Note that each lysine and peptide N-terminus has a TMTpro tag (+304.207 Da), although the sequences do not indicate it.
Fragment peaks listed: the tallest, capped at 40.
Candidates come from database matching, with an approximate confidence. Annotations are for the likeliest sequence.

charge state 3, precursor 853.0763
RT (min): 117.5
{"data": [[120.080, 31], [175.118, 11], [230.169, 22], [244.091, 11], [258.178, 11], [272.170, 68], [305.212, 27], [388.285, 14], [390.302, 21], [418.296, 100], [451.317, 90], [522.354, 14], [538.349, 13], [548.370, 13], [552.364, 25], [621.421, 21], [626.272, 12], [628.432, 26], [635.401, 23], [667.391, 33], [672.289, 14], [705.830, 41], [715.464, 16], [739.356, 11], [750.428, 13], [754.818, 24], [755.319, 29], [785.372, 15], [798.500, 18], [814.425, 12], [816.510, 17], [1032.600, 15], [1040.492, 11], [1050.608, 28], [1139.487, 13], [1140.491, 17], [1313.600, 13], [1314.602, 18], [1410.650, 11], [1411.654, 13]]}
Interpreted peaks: 451.32 y(1), 552.36 y(2), 667.39 y(3), 814.43 y(4), 672.29 b(3), 785.37 b(4), 750.43 y(4)-64, 1040.49 b(7)-18, 305.21 tag ion
Proposed peptide: S(ph)EALSSVLDQEEAM(ox)DTK, 75%; or none of these, 25%
Measured neutral mass: 2556.207 Da

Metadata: Experimental condition: fraction: 5. Proteins were digested with trypsin. Fragmentation type: HCD.